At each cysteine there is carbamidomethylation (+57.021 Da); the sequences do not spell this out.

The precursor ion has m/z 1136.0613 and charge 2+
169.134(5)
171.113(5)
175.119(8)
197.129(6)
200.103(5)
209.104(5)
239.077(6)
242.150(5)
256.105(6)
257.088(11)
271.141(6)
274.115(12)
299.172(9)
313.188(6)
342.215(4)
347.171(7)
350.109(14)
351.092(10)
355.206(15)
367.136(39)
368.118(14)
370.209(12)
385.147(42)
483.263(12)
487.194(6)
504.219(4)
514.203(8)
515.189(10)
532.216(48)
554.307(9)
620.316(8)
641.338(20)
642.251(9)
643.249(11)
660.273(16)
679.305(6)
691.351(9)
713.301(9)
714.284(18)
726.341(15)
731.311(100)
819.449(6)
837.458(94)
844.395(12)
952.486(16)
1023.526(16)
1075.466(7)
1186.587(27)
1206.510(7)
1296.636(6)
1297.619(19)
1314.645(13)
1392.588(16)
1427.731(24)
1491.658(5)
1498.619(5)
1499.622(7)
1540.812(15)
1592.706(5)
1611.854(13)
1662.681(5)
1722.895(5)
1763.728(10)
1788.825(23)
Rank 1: VAIAGAPVTVWMAYDTGYTER
Assignment confidence: very likely
Lower-ranked matches: none found
PTMs: none
Bonds covered: 9 of 20
Species: Mus musculus
Peak annotations: 171.113: b2; 175.119: y1; 726.341: y6; 1075.466: y9; 1206.510: y10; 1392.588: y11; 1491.658: y12; 1592.706: y13; 1788.825: y15

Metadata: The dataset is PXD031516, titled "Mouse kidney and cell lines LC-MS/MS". This sample is of Mus musculus origin. Experimental condition: genotype: wild type. The proteins had been digested by trypsin. The fragmentation method was HCD.